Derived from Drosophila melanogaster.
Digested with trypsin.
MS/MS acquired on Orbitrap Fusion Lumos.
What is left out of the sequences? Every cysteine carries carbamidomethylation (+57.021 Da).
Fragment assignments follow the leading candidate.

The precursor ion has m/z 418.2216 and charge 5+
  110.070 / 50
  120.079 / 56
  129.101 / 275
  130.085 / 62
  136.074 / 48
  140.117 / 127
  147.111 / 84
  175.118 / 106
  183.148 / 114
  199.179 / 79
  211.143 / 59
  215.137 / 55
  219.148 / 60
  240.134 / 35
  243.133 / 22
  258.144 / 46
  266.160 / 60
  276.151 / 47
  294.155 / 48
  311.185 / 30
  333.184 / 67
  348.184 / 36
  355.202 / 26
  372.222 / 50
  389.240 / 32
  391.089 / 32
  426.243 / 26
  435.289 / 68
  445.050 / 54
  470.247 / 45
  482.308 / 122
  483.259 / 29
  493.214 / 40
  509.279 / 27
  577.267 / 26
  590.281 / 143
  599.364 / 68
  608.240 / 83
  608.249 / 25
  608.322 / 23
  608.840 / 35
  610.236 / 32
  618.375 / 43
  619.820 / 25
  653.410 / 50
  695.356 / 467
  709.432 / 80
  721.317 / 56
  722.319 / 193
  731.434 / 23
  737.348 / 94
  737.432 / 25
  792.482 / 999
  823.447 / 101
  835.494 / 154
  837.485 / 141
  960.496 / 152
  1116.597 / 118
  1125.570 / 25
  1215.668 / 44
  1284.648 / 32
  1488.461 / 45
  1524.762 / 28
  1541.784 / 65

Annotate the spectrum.
175.118: y1+ +R; 333.184: y3+ +GT; 470.247: y4+ +H; 695.356: y6+ +PQ; 348.184: y6++; 823.447: y7+ +K; 960.496: y8+ +H; 1116.597: y10+ +GV; 1215.668: y11+ +V; 211.143: b2+ +PI; 355.202: b4+ +SG; 483.259: b5+ +Q; 183.148: a2+; 240.134: internal-ISG-H2O; 258.144: internal-ISG; 294.155: internal-GVH; 110.070: H immonium

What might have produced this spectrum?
{"PISGQM[+15.9949]EIVGVHKPQHGTR": "99%"}

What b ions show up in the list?
b2, b4 and b5.

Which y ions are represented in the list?
y1, y3, y4, y6, y7, y8, y10 and y11.

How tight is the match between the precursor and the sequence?
m/z (calc) = 418.2221; error = -1.2 ppm.

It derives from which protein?
GH21273p (BEST:LD29996, Q9VNA3), residues 172 to 190.